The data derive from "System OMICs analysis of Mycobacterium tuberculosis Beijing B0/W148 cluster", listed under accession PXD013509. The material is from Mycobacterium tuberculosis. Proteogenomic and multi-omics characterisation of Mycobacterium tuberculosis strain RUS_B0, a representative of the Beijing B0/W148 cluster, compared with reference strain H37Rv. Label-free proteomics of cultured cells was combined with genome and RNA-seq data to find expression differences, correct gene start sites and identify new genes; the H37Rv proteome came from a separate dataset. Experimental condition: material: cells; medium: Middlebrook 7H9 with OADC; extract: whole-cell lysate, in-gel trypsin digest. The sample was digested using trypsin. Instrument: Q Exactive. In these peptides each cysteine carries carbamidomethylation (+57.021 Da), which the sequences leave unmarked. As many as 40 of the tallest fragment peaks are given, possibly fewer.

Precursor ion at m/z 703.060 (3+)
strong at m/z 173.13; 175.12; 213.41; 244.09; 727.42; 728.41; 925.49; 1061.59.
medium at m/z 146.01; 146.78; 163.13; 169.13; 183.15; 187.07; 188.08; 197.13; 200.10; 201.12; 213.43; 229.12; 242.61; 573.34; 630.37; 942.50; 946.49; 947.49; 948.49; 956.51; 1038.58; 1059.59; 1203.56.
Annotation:
| m/z | ion |
|---|---|
| 175.12 | y1 +R |
| 573.34 | y5 |
| 630.37 | y6 +G |
| 727.42 | y7 +P |
| 956.51 | y9 +TQ |
| 201.12 | b3++ +MLR |
| 925.49 | b9 |
| 1038.58 | b10 +L |
Proposed sequence: MLRPGGVVDLLTQPGGLLDR
P(correct): 90%
Intensity explained: 36%; Cleavages seen: 8 of 19; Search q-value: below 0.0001; Precursor neutral mass: 2106.158 Da; Stretches of unproven order: M1-R3, P4-D9, T12-Q13, G16-D19